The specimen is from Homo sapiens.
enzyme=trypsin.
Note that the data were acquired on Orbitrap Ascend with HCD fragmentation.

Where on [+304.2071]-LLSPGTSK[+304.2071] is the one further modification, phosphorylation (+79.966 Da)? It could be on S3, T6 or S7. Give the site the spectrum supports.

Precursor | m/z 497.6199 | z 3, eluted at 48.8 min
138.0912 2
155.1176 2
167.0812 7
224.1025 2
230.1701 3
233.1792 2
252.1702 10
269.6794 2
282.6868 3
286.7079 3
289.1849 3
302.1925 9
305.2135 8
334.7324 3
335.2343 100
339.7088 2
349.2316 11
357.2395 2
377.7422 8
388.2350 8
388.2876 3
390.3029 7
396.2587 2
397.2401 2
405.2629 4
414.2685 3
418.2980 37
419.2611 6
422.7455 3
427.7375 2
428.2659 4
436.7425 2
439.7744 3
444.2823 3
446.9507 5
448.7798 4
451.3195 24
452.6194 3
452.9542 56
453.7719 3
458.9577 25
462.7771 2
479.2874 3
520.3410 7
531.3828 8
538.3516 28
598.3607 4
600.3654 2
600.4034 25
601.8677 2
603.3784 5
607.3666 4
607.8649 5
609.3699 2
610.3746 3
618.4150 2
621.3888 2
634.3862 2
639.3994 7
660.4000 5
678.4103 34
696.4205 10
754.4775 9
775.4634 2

The ions y(5)²⁺ at 397.2401, y(3) at 639.3994 and y(4) at 696.4205 fit S3 and not T6. Checked against y(2) at 538.3516, y(3) at 639.3994 and y(4) at 696.4205: S3 fits, no fit for S7. Localized to S3: [+304.2071]-LLS[+79.9663]PGTSK[+304.2071].

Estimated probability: 0.99
Ions assigned:
y(2)²⁺ 269.6794
intact tag 305.2135
y(4)-H2O²⁺ 339.7088
y(5)-H2O²⁺ 388.2350
a(1) 390.3029
y(5)²⁺ 397.2401
b(1) 418.2980
y(1) 451.3195
y(2)-H2O 520.3410
b(2) 531.3828
y(2) 538.3516
b(3)-H3PO4 600.4034
y(3)-H2O 621.3888
y(3) 639.3994
y(4)-H2O 678.4103
y(4) 696.4205
b(5)-H3PO4 754.4775
y(5)-H2O 775.4634